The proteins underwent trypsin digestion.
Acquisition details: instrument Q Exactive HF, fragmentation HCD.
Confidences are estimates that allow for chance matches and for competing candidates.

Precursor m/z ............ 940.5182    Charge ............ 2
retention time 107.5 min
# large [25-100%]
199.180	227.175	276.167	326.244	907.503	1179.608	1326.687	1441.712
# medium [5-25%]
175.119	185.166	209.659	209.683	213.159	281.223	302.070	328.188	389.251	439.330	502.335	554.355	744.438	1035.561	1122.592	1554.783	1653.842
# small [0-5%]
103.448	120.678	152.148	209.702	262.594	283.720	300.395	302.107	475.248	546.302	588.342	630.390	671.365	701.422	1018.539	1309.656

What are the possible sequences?
IIVLDFGSQYNQLITR
Estimated confidence: 0.99

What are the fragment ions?
y1 at 175.119; internal-IV-CO at 185.166; a2 at 199.180; internal-IV at 213.159; b2 at 227.175; y2 at 276.167; b3 at 326.244; internal-VLD at 328.188; y3 at 389.251; b4 at 439.330; y4 at 502.335; b5 at 554.355; y5 at 630.390; b6 at 701.422; y6 at 744.438; y7 at 907.503; y8-NH3 at 1018.539; y8 at 1035.561; y9 at 1122.592; y10 at 1179.608; y11-NH3 at 1309.656; y11 at 1326.687; y12 at 1441.712; y13 at 1554.783

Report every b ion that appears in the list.
b2, b3, b4, b5 and b6.